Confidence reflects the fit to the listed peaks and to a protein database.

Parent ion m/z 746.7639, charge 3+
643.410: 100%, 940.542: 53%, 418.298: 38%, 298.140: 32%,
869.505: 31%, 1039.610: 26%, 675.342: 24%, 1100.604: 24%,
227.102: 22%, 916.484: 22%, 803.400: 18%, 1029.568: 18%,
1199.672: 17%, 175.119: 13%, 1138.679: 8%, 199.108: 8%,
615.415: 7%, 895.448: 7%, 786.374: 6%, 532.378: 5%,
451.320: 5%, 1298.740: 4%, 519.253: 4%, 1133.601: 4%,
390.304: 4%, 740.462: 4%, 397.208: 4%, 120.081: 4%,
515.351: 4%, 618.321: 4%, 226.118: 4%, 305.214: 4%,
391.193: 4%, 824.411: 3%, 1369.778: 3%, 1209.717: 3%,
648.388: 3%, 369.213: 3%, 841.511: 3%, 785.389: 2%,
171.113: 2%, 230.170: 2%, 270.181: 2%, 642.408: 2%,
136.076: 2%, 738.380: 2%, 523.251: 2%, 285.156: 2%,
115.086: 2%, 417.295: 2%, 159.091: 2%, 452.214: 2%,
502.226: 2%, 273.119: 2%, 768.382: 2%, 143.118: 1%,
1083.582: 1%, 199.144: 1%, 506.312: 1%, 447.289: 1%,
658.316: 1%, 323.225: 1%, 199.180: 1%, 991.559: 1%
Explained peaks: 143.118 = AV-28 internal | 171.113 = AV internal | 175.119 = y1 | 199.108 = PE-28 internal | 199.144 = VV internal | 226.118 = PQ internal | 227.102 = PE internal | 270.181 = AVV internal | 273.119 = y2-17 | 285.156 = QGV internal | 298.140 = PEA internal | 305.214 = intact tag | 390.304 = a1 | 391.193 = y3 | 397.208 = PEAV internal | 418.298 = b1 | 452.214 = PQPE internal | 502.226 = y4-17 | 515.351 = b2 | 519.253 = y4 | 523.251 = PQPEA internal | 615.415 = a3 | 618.321 = y5 | 643.410 = b3 | 658.316 = y6-17 | 675.342 = y6 | 740.462 = b4 | 785.389 = y7-18 | 786.374 = y7-17 | 803.400 = y7 | 841.511 = a5 | 869.505 = b5 | 916.484 = y8 | 940.542 = b6 | 1029.568 = y9 | 1039.610 = b7 | 1083.582 = y10-17 | 1100.604 = y10 | 1138.679 = b8 | 1199.672 = y11 | 1209.717 = b9 | 1298.740 = y12 | 1369.778 = y13
Top candidate: (tmtpro)-LPQPEAVVALLQGVQTDR
Assignment confidence: very strong
Mods: a TMTpro tag on the N-terminus
Precursor error: -0.2 ppm
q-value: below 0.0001
Protein: Protein scribble homolog (Scrib, Q80U72)
Neutral mass: 2237.270 Da
Order not shown by the fragments: T16-D17

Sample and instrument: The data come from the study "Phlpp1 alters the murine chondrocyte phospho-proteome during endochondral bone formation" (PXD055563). The sample originates from Mus musculus. Conditions of this sample: material: chondrocytes; extract: total protein (unenriched); fraction: 06. Protease used: trypsin. Spectrometer: Orbitrap Fusion Lumos.